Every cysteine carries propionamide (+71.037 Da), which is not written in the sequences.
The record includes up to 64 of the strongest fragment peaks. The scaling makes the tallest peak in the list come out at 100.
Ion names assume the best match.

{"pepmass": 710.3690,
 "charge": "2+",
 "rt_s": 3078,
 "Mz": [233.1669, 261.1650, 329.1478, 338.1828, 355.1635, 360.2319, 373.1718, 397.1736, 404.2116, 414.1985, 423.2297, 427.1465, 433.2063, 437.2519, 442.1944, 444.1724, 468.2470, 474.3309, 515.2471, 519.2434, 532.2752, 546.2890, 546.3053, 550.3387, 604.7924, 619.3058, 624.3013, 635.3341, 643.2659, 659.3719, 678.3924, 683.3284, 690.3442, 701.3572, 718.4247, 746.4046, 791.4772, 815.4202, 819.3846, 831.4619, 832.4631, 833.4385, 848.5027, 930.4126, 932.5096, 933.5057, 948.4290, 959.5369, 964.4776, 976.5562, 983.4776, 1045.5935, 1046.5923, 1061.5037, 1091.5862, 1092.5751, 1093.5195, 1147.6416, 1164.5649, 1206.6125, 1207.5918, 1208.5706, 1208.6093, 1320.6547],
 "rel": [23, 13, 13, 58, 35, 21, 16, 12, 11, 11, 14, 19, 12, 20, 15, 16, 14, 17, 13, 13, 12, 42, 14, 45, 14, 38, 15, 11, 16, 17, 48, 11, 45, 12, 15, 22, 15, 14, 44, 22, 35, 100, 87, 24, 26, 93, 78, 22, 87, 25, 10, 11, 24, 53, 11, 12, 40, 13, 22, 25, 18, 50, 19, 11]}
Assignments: y(2) +YR = 338.1828; y(3) +V = 437.2519; y(4) +L = 550.3387; y(5) +Q = 678.3924; y(6) +L = 791.4772; y(7) +G = 848.5027; y(8) +Q = 976.5562; y(9) +D = 1091.5862; y(9) 2+ = 546.2890; y(10) +D = 1206.6125; y(11) +N = 1320.6547; b(3) +VND = 329.1478; b(4) +D = 444.1724; b(9) = 983.4776; y(7)-NH3 = 831.4619; y(8)-NH3 = 959.5369; b(4)-NH3 = 427.1465; precursor-H2O 2+ = 701.3572; internal DQGL = 414.1985
Candidates, best first: {"VNDDQGLQLVYR": 0.99}
Modifications: none
Elemental formula: C61H98N18O21
Error: +5.7 ppm
Intensity explained: 30%
Backbone bonds with an ion: 10 of 11
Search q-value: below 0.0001
Protein: Copine-7 (CPNE7, Q9UBL6)
Organism: Homo sapiens
Neutral mass: 1418.723 Da
Order taken from the database: Y11-R12
Another precursor seems to contribute: IVFLEEASQQEK (2+, m/z 710.87): y(3) = 404.2116; y(4) = 532.2752; y(5) = 619.3058; y(6) = 690.3442; y(7) = 819.3846; y(8) = 948.4290

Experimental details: Sample organism: Homo sapiens. Conditions of this sample: material: cerebral cortex; clinical group: Alzheimer disease; extract: sarkosyl-insoluble fraction. Enzymatic digestion was performed using trypsin. Spectra from timsTOF Pro.